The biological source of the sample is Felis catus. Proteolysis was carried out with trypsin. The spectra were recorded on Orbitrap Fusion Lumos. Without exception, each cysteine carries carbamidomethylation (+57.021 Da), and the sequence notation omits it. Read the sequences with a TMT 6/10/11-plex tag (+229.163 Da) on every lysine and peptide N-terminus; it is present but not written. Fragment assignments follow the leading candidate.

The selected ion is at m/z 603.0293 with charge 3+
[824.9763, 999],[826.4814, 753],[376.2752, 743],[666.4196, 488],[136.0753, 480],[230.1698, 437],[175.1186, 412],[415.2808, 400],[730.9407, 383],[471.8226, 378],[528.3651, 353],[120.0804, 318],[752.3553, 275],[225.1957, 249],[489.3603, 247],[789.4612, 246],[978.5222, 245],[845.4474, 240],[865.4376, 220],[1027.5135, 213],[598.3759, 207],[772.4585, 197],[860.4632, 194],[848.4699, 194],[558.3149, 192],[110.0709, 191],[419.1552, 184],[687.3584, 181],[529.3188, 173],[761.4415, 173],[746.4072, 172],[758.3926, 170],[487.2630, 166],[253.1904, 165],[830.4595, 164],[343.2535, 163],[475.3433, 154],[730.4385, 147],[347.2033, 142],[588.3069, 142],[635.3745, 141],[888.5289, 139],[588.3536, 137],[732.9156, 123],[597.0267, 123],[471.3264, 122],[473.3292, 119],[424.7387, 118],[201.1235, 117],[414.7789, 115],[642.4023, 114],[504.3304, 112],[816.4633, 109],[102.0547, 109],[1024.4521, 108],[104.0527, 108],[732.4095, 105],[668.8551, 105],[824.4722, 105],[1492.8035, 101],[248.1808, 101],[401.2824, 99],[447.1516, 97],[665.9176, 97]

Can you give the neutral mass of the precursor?
From (m/z − 1.00728) × 3 we get 1806.066 Da.

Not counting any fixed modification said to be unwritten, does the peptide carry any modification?
Affirmative: deamidation on Q7.

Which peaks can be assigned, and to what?
- 666.42: b7^2
- 230.17: tag ion
- 175.12: y1
- 415.28: b3^2
- 730.94: b8^2
- 471.82: b4^2
- 528.37: b5^2
- 120.08: Imm-F
- 752.36: y6
- 978.52: y8
- 865.44: y7
- 772.46: b9-18^2
- 343.25: b1
- 347.20: y3
- 732.92: y10^2
- 597.03: p-18^3
- 102.05: Imm-E

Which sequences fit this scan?
LKELIFQ[+0.9840]ETAR, 95%

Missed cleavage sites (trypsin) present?
Cleavage did not occur after K2; the total is 1.

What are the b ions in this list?
b1, b3, b4, b5, b7 and b8.

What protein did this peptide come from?
Mitogen-activated protein kinase (MAPK3, A0ABI7ZVT5), residues 360 to 370.

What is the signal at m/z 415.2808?
Ion: b3^2. m/z: 415.2808. Corresponds to the first 3 residues (LKE), charge 2+.